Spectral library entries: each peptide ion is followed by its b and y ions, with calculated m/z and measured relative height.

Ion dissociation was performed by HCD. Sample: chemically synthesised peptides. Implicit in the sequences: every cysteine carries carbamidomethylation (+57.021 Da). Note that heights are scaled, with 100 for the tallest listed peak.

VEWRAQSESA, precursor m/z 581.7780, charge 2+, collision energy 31
177.087	100 "y2+"
986.469	87 "b8+"
934.438	73 "y8+"
229.118	60 "b2+"
770.394	53 "b6+"
857.426	32 "b7+"
642.336	16 "b5+"
1063.480	15 "y9+"
571.299	14 "b4+"
748.358	12 "y7+"
385.701	10 "b6++"
493.738	10 "b8++"
1073.501	7 "b9+"
393.162	6 "y4+"

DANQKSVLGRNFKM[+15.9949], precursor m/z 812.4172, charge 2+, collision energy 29
729.894	100 "b13++"
1067.567	44 "y9+"
754.904	38 "y13++"
768.382	29 "y6+"
881.466	23 "y7+"
429.173	19 "b4+"
719.385	15 "y12++"
301.114	12 "b3+"
980.535	12 "y8+"
1195.662	12 "y10+"
294.148	10 "y2+"
644.300	10 "b6+"
665.847	10 "b12++"
166.053	8 "y1+"
187.071	8 "b2+"
598.334	8 "y10++"
662.364	8 "y11++"
743.368	8 "b7+"
856.452	8 "b8+"
557.268	6 "b5+"
441.217	4 "y3+"
555.260	4 "y4+"
711.361	4 "y5+"
1183.618	4 "b11+"
1069.575	2 "b10+"
1330.686	2 "b12+"

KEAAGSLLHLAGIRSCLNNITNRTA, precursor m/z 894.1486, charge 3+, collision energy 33
1141.113	100 "y21++"
1212.150	91 "y23++"
956.003	81 "y17++"
1176.632	79 "y22++"
1276.672	62 "y24++"
887.473	54 "y16++"
830.931	50 "y15++"
1012.545	46 "y18++"
1069.087	33 "y19++"
1112.603	31 "y20++"
258.145	20 "b2+"
400.219	20 "b4+"
329.182	15 "b3+"
770.441	10 "b8+"
562.294	9 "y5+"
191.103	7 "y2+"
903.464	7 "y8+"
546.314	6 "b11++"

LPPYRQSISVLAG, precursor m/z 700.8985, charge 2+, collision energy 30
571.322	100 "b10++"
1141.636	44 "b10+"
521.788	42 "b9++"
1190.653	42 "y11+"
211.144	30 "b2+"
644.356	28 "y12++"
627.864	22 "b11++"
260.160	16 "y3+"
1042.568	15 "b9+"
147.076	13 "y2+"
421.730	11 "b7++"
955.536	10 "b8+"
1254.720	8 "b11+"
478.272	7 "b8++"
663.382	7 "b12++"
842.452	7 "b7+"
627.361	2 "b5+"
755.420	2 "b6+"
359.229	1 "y4+"
1093.600	1 "y10+"
1287.706	1 "y12+"

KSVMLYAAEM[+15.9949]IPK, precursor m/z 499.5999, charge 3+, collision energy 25
559.327	100 "b5+"
704.365	90 "y6+"
722.391	67 "b6+"
775.402	67 "y7+"
633.328	49 "y5+"
244.166	33 "y2+"
793.428	31 "b7+"
446.243	18 "b4+"
352.686	16 "y6++"
504.285	15 "y4+"
469.736	14 "y8++"
388.205	13 "y7++"
938.465	11 "y8+"
361.699	10 "b6++"
397.217	9 "b7++"
147.113	8 "y1+"
357.250	6 "y3+"
864.465	5 "b8+"
1140.543	4 "b10+"
570.775	2 "b10++"
993.507	2 "b9+"
315.203	1 "b3+"